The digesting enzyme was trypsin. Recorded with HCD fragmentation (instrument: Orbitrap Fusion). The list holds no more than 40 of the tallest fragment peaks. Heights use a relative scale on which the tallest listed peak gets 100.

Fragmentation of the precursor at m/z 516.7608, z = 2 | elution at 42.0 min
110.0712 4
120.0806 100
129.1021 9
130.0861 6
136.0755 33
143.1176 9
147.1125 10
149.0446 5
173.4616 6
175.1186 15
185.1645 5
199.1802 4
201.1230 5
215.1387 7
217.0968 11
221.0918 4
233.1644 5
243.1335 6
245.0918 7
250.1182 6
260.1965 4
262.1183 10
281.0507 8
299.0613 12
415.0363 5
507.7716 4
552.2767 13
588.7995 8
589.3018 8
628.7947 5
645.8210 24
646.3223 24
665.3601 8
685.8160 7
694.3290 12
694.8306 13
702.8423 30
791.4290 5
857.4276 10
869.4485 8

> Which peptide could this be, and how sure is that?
{"YGFIYVDR": "very high"}

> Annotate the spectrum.
120.0806 → imm(F)
136.0755 → imm(Y)
175.1186 → y1
221.0918 → b2
552.2767 → y4
665.3601 → y5
869.4485 → y7

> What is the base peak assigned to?
Peak m/z 120.0806 -> imm(F): the immonium ion of phenylalanine.